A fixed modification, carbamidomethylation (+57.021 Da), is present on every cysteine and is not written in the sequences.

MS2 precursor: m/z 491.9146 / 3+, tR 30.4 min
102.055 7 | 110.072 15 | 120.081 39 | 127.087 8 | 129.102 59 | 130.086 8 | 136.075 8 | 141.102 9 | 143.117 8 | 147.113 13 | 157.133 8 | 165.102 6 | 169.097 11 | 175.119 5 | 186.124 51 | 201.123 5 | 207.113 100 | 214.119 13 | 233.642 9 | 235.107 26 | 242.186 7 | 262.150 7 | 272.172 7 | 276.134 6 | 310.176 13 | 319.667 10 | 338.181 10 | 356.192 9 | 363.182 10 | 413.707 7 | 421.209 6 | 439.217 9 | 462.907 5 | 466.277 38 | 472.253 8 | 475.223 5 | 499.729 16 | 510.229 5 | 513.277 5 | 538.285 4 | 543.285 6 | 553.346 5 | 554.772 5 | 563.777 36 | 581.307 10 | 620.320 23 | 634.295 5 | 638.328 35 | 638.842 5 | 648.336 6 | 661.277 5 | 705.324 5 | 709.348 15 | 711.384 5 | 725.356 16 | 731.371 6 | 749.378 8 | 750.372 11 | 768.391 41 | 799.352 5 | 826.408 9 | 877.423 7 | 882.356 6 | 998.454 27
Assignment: SFIKGDTSGDYRK
Confidence: 99%
Other contenders: none close
PTMs: none | Theoretical neutral mass: 1472.7260 Da | Error: -2.7 ppm | Species: Homo sapiens | Neutral mass: 1472.722 Da
Fragment matches:
102.055 7 <none> | 110.072 15 <none> | 120.081 39 <immonium F> | 127.087 8 <none> | 129.102 59 <y1-H2O> | 130.086 8 <y1-NH3> | 136.075 8 <immonium Y> | 141.102 9 <none> | 143.117 8 <none> | 147.113 13 <y1> | 157.133 8 <none> | 165.102 6 <none> | 169.097 11 <none> | 175.119 5 <none> | 186.124 51 <KG internal> | 201.123 5 <none> | 207.113 100 <a2> | 214.119 13 <none> | 233.642 9 <y3 2+> | 235.107 26 <b2> | 242.186 7 <IK internal> | 262.150 7 <none> | 272.172 7 <none> | 276.134 6 <none> | 310.176 13 <none> | 319.667 10 <y5 2+> | 338.181 10 <none> | 356.192 9 <none> | 363.182 10 <y6 2+> | 413.707 7 <y7 2+> | 421.209 6 <none> | 439.217 9 <none> | 462.907 5 <y12 3+> | 466.277 38 <y3> | 472.253 8 <none> | 475.223 5 <none> | 499.729 16 <y9 2+> | 510.229 5 <none> | 513.277 5 <none> | 538.285 4 <none> | 543.285 6 <none> | 553.346 5 <none> | 554.772 5 <y10-H2O 2+> | 563.777 36 <y10 2+> | 581.307 10 <y4> | 620.320 23 <y11 2+> | 634.295 5 <none> | 638.328 35 <y5> | 638.842 5 <none> | 648.336 6 <b6> | 661.277 5 <none> | 705.324 5 <none> | 709.348 15 <none> | 711.384 5 <none> | 725.356 16 <y6> | 731.371 6 <b7-H2O> | 749.378 8 <b7> | 750.372 11 <none> | 768.391 41 <none> | 799.352 5 <none> | 826.408 9 <y7> | 877.423 7 <none> | 882.356 6 <none> | 998.454 27 <y9>

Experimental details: organism=Homo sapiens. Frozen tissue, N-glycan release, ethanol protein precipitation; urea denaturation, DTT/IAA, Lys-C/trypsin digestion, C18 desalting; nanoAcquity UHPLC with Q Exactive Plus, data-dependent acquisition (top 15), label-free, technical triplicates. Spectra were acquired by HCD fragmentation.